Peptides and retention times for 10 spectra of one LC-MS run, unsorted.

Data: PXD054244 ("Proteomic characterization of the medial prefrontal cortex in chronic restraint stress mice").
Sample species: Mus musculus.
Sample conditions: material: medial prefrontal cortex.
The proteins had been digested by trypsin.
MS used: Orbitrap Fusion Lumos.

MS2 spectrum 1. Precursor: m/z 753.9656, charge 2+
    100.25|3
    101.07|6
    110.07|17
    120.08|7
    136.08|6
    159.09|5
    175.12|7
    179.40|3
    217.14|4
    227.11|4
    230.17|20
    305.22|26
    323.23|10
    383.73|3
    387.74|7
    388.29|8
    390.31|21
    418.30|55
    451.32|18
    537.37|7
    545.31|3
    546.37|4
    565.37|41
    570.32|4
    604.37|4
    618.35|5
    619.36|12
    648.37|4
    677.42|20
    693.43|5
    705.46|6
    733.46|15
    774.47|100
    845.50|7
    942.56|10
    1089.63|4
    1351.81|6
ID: (tmtpro)-LFPAPPEK(tmtpro)
Conf.: 99%
Runners-up: none in contention
Interpreted peaks: y1 = 451.32, y3 = 677.42, y4 = 774.47, y4++ = 387.74, y5 = 845.50, y6 = 942.56, y7 = 1089.63, b1 = 418.30, b2 = 565.37, b4 = 733.46, a1 = 390.31, a2 = 537.37, a4 = 705.46, PE internal = 227.11, Imm-F = 120.08, whole tag = 305.22
RT: 41.5 min

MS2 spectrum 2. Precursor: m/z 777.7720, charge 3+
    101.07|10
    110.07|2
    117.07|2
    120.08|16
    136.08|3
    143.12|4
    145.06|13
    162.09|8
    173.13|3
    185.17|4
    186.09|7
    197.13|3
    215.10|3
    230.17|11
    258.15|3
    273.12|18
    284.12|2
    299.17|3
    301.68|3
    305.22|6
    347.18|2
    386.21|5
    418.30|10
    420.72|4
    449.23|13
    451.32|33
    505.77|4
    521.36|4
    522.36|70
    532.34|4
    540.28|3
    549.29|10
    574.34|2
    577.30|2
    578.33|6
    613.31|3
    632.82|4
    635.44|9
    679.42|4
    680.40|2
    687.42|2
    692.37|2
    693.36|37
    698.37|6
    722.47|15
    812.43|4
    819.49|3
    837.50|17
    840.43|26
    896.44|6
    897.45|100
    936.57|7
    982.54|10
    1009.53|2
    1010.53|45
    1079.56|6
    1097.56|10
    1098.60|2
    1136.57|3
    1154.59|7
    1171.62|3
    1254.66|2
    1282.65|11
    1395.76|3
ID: (tmtpro)-LC(cam)DFGISGQLVDSIAK(tmtpro)
Conf.: 99%
Runners-up: none in contention
Interpreted peaks: y1 = 451.32, y2 = 522.36, y3 = 635.44, y4 = 722.47, y5 = 837.50, y6 = 936.57, b1 = 418.30, b2 = 578.33, b3 = 693.36, b4 = 840.43, b5 = 897.45, b6 = 1010.53, b7 = 1097.56, b8 = 1154.59, b9 = 1282.65, y5-H2O = 819.49, b7-H2O = 1079.56, b8-H2O = 1136.57, a4 = 812.43, a6 = 982.54, a9 = 1254.66, SG-CO internal = 117.07, SG internal = 145.06, GQ internal = 186.09, VD internal = 215.10, GIS internal = 258.15, SGQ internal = 273.12, GQL internal = 299.17, ISGQ internal = 386.21, Imm-Q = 101.07, Imm-F = 120.08, whole tag = 305.22
RT: 56.2 min

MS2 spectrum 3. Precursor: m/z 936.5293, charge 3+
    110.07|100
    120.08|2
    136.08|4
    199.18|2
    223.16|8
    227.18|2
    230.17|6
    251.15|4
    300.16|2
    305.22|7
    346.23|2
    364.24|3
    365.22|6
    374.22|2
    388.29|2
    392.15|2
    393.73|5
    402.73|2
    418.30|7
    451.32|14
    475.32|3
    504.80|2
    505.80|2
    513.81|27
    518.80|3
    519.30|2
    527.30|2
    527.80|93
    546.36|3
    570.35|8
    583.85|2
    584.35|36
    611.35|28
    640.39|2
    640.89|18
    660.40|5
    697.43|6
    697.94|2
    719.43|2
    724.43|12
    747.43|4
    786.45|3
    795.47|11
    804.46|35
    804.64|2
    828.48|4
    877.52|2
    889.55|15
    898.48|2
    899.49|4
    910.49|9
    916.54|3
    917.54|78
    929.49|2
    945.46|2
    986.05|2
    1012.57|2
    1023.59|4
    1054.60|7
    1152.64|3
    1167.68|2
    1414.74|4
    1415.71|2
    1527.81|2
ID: (tmtpro)-LGANSGLHIIIFDEIDAIC(cam)K(tmtpro)
Conf.: 99%
Runners-up: none in contention
Interpreted peaks: y1 = 451.32, y2 = 611.35, y3 = 724.43, y4 = 795.47, y5 = 910.49, y6 = 1023.59, y7 = 1152.64, y9 = 1414.74, y10 = 1527.81, b1 = 418.30, b2 = 475.32, b3 = 546.36, b4 = 660.40, b5 = 747.43, b6 = 804.46, b7 = 917.54, b8 = 1054.60, b8++ = 527.80, b9 = 1167.68, b9++ = 584.35, b10++ = 640.89, b11++ = 697.43, b13++ = 828.48, b6-H2O = 786.45, b8-H2O++ = 518.80, b8-NH3++ = 519.30, a7 = 889.55, II-CO internal = 199.18, LH-CO internal = 223.16, II internal = 227.18, LH internal = 251.15, IDA internal = 300.16, LHI internal = 364.24, FDE internal = 392.15, Imm-H = 110.07, Imm-F = 120.08, whole tag = 305.22
RT: 57.4 min

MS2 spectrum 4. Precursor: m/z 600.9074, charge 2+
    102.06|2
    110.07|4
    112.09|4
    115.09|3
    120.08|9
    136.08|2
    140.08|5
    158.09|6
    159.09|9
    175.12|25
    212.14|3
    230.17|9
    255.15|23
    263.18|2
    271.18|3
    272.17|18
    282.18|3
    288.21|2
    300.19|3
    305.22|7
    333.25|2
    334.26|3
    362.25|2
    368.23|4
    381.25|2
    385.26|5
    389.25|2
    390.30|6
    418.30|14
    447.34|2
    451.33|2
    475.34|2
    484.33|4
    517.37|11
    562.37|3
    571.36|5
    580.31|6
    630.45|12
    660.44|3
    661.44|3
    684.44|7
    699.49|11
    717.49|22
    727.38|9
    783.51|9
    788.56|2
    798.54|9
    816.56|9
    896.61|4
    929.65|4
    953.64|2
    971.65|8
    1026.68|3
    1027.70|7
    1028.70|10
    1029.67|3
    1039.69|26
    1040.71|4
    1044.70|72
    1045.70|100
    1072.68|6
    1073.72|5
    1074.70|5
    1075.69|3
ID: (tmtpro)-LVLSVLPR
Conf.: 99%
Runners-up: none in contention
Interpreted peaks: y1 = 175.12, y2 = 272.17, y3 = 385.26, y4 = 484.33, y5 = 571.36, y6 = 684.44, y7 = 783.51, b1 = 418.30, b2 = 517.37, b3 = 630.45, b4 = 717.49, b5 = 816.56, b7 = 1026.68, y1-NH3 = 158.09, y2-NH3 = 255.15, y3-NH3 = 368.23, b5-H2O = 798.54, a1 = 390.30, a5 = 788.56, VLS-H2O internal = 282.18, VLS internal = 300.19, Imm-R-NH3 = 112.09, whole tag = 305.22
RT: 48.4 min

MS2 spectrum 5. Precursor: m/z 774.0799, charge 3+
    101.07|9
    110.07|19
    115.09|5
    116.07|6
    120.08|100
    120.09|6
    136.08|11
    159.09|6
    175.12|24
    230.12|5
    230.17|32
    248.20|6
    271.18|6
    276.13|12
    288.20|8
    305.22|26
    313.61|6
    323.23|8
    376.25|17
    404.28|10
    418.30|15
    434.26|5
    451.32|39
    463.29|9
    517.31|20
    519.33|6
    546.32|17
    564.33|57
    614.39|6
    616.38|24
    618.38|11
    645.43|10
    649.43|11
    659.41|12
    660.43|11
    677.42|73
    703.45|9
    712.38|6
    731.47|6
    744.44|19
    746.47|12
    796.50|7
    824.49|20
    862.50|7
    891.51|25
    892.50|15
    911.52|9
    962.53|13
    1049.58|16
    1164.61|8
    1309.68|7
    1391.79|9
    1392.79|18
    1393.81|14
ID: (tmtpro)-ASTIFSTGSDSAFQVTQIR
Conf.: 99%
Runners-up: none in contention
Interpreted peaks: y1 = 175.12, y2 = 288.20, y4 = 517.31, y5 = 616.38, y6 = 744.44, y7 = 891.51, y9 = 1049.58, y10 = 1164.61, b1 = 376.25, b2 = 463.29, b3 = 564.33, b4 = 677.42, b5 = 824.49, b6 = 911.52, y2-NH3 = 271.18, b3-H2O = 546.32, b4-H2O = 659.41, a4 = 649.43, TQ internal = 230.12, FQ internal = 276.13, Imm-Q = 101.07, Imm-F = 120.08, whole tag = 305.22
RT: 47.8 min

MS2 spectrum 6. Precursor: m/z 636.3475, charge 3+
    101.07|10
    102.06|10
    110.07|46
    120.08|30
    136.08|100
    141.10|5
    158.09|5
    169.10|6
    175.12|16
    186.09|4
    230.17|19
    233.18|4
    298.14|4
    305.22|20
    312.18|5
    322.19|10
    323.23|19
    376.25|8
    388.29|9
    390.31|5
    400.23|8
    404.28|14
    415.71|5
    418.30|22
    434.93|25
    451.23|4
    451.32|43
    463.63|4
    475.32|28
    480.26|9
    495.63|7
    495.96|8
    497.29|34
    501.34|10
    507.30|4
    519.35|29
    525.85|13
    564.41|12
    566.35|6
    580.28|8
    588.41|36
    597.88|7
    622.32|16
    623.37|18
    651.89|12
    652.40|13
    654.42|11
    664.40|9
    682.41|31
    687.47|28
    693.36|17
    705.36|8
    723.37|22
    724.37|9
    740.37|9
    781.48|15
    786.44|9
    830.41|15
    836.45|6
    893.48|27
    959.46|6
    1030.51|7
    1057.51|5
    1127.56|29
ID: (tmtpro)-AMDTLGVEYGDK(tmtpro)
Conf.: 90%
Runners-up: none in contention
Interpreted peaks: y1 = 451.32, y2 = 566.35, y3 = 623.37, y4 = 786.44, b1 = 376.25, b2 = 507.30, b3 = 622.32, b4 = 723.37, b5 = 836.45, b6 = 893.48, b4-H2O = 705.36, Imm-E = 102.06, Imm-Y = 136.08, whole tag = 305.22
Probable second peptide in the scan: (tmtpro)-VALVYGQMNEPPGAR, 3+, precursor 636.01. Ions: y1 = 175.12, y4 = 400.23, b2 = 475.32, y5 = 497.29, b3 = 588.41, b4 = 687.47, y7 = 740.37
RT: 40.2 min

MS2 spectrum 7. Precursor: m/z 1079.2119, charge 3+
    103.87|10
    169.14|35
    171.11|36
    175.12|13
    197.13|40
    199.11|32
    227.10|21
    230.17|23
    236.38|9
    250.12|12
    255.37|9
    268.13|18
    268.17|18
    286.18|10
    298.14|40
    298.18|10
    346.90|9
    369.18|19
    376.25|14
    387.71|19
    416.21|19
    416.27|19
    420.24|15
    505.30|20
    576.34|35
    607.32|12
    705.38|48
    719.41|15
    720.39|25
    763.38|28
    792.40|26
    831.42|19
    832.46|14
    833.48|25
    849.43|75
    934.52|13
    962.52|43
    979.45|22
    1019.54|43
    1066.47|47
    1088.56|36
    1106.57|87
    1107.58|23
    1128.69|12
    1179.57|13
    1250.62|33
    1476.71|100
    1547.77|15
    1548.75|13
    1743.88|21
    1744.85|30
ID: (tmtpro)-AEAESGLGSPTSTPVAPEALSSEMSELGAR
Conf.: 99%
Runners-up: none in contention
Interpreted peaks: y1 = 175.12, y4 = 416.27, y7 = 763.38, y9 = 979.45, y10 = 1066.47, y11 = 1179.57, y12 = 1250.62, y14 = 1476.71, y15 = 1547.77, y17 = 1743.88, b1 = 376.25, b2 = 505.30, b3 = 576.34, b4 = 705.38, b5 = 792.40, b6 = 849.43, b7 = 962.52, b8 = 1019.54, b9 = 1106.57, b6-H2O = 831.42, b9-H2O = 1088.56, a7 = 934.52, PV-CO internal = 169.14, GL internal = 171.11, PV internal = 197.13, PT internal = 199.11, PE internal = 227.10, PVA internal = 268.17, APE internal = 298.14, TPV internal = 298.18, APEA internal = 369.18
RT: 48.9 min

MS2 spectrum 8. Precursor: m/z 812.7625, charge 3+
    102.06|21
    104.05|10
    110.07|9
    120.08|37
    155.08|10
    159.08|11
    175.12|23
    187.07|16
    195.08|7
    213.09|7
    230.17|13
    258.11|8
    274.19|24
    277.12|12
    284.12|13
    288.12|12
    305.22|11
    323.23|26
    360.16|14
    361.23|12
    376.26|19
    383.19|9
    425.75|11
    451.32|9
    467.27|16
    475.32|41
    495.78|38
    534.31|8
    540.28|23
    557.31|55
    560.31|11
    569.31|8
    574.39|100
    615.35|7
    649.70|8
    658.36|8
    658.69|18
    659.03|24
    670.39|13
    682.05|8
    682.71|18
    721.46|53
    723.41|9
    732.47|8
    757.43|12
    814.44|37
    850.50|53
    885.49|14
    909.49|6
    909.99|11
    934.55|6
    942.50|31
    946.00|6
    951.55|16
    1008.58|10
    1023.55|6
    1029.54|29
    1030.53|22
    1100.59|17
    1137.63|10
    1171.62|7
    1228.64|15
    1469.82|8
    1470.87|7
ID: (tmtpro)-AVVFETGEAGAASGAGSLPGEVR
Conf.: 99%
Runners-up: none in contention
Interpreted peaks: y1 = 175.12, y2 = 274.19, y5 = 557.31, y6 = 670.39, y7 = 757.43, y8 = 814.44, y9 = 885.49, y10 = 942.50, y11 = 1029.54, y12 = 1100.59, y13 = 1171.62, y14 = 1228.64, b1 = 376.26, b2 = 475.32, b3 = 574.39, b4 = 721.46, b5 = 850.50, b6 = 951.55, b7 = 1008.58, b8 = 1137.63, y5-NH3 = 540.28, PG internal = 155.08, TG internal = 159.08, GE internal = 187.07, GEA internal = 258.11, FE internal = 277.12, PGE internal = 284.12, ETG internal = 288.12, PGEV internal = 383.19, Imm-E = 102.06, Imm-F = 120.08, whole tag = 305.22
RT: 41.6 min

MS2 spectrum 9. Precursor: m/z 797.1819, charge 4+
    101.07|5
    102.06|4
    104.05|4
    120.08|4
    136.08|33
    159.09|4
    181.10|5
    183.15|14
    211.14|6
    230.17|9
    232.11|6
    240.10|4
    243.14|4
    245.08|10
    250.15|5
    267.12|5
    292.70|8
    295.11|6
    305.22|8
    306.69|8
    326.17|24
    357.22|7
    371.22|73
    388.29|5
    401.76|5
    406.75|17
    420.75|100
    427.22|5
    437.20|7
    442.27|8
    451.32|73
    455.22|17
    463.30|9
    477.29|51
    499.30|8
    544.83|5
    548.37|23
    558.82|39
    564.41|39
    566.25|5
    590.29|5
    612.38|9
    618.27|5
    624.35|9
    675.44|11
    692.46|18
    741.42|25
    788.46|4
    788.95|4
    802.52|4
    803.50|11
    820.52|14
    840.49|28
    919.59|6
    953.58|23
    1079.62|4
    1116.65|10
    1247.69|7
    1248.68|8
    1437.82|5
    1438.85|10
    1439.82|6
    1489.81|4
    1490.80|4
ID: (tmtpro)-HGLEVIYMIEPIDEYC(cam)VQQLK(tmtpro)
Conf.: 99%
Runners-up: none in contention
Interpreted peaks: y1 = 451.32, y2 = 564.41, y3 = 692.46, y4 = 820.52, y5 = 919.59, y6 = 1079.62, b1 = 442.27, b2 = 499.30, b2++ = 250.15, b3 = 612.38, b3++ = 306.69, b4 = 741.42, b4++ = 371.22, b5 = 840.49, b5++ = 420.75, b6 = 953.58, b6++ = 477.29, b7 = 1116.65, b7++ = 558.82, b8 = 1247.69, b8++ = 624.35, b10 = 1489.81, y3-NH3 = 675.44, y4-H2O = 802.52, y4-NH3 = 803.50, PI-CO internal = 183.15, PI internal = 211.14, LE internal = 243.14, DE internal = 245.08, YM-CO internal = 267.12, YM internal = 295.11, PID internal = 326.17, EPID internal = 455.22, Imm-Q = 101.07, Imm-E = 102.06, Imm-M = 104.05, Imm-Y = 136.08, whole tag = 305.22, b8 M+1 = 1248.68
RT: 55.6 min

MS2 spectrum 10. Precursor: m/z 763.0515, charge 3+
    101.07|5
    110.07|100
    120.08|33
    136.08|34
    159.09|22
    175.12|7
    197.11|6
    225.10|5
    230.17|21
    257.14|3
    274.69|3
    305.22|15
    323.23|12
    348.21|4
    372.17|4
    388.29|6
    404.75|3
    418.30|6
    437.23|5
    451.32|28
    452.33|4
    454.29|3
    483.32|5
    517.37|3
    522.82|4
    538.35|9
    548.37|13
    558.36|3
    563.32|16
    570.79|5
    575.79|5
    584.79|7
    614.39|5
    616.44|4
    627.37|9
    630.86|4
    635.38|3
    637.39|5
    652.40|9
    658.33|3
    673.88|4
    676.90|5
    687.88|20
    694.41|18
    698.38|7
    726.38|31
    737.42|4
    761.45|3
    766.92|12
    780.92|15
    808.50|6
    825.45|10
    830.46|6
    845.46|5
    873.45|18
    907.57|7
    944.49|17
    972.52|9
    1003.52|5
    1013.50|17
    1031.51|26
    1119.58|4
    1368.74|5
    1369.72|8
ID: (tmtpro)-SGNYFASHFFMGGEK(tmtpro)
Conf.: 90%
Runners-up: none in contention
Interpreted peaks: y1 = 451.32, y3 = 637.39, y4 = 694.41, y5 = 825.45, y6 = 972.52, y7 = 1119.58, b3 = 563.32, b4 = 726.38, b5 = 873.45, b6 = 944.49, b7 = 1031.51, b8++ = 584.79, b9++ = 658.33, b7-H2O = 1013.50, b8-H2O++ = 575.79, a4 = 698.38, a5 = 845.46, a7 = 1003.52, SH-CO internal = 197.11, SH internal = 225.10, SHF internal = 372.17, Imm-H = 110.07, Imm-F = 120.08, Imm-Y = 136.08, whole tag = 305.22
RT: 44.8 min